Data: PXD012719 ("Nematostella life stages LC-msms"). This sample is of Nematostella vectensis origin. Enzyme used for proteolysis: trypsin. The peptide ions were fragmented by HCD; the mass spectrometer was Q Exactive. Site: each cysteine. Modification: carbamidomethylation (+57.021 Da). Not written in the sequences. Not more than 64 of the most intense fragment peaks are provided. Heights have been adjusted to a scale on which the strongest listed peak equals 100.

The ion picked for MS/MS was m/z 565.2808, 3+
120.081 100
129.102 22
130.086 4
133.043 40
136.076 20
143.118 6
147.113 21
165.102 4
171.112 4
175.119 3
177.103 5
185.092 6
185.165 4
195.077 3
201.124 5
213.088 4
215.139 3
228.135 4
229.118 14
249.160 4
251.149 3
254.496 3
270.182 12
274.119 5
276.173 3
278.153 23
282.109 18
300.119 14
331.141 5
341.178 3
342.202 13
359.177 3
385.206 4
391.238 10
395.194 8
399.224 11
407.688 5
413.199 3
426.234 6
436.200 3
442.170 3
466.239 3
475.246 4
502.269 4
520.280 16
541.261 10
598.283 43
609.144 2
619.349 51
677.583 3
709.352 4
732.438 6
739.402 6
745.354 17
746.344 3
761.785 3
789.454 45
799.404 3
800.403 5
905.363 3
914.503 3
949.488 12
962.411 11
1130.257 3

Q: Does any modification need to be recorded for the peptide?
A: No reportable modification.

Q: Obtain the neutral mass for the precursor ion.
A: The m/z less the proton mass (1.00728), all multiplied by 3, is 1692.821 Da.

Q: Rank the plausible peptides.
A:
- DPSIQGFCGIVEIMK | very high

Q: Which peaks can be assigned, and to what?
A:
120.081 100 imm F
129.102 22 y1-18
130.086 4 y1-17
133.043 40 imm C(cam)
136.076 20 unassigned
143.118 6 int GI-28
147.113 21 y1
165.102 4 unassigned
171.112 4 int GI
175.119 3 unassigned
177.103 5 unassigned
185.092 6 a2
185.165 4 unassigned
195.077 3 b2-18
201.124 5 int SI
213.088 4 b2
215.139 3 unassigned
228.135 4 unassigned
229.118 14 int VE
249.160 4 unassigned
251.149 3 unassigned
254.496 3 unassigned
270.182 12 int GIV
274.119 5 unassigned
276.173 3 unassigned
278.153 23 y2
282.109 18 b3-18
300.119 14 b3
331.141 5 int CGI
341.178 3 unassigned
342.202 13 int IVE
359.177 3 unassigned
385.206 4 a4
391.238 10 y3
395.194 8 b4-18
399.224 11 int GIVE
407.688 5 unassigned
413.199 3 b4
426.234 6 int PSIQ
436.200 3 unassigned
442.170 3 unassigned
466.239 3 y8-18^2
475.246 4 y8^2
502.269 4 y4-18
520.280 16 y4
541.261 10 b5
598.283 43 b6
609.144 2 unassigned
619.349 51 y5
677.583 3 unassigned
709.352 4 unassigned
732.438 6 y6
739.402 6 unassigned
745.354 17 b7
746.344 3 unassigned
761.785 3 unassigned
789.454 45 y7
799.404 3 unassigned
800.403 5 unassigned
905.363 3 unassigned
914.503 3 unassigned
949.488 12 y8
962.411 11 b9
1130.257 3 unassigned

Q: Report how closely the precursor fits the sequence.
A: The error is -0.6 ppm, given a calculated m/z of 565.2811.

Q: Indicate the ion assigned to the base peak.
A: The ion imm F accounts for m/z 120.081: the immonium ion of phenylalanine.

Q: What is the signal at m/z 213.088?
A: Identity of m/z 213.088: b2 - the first 2 residues (DP), charge 1+.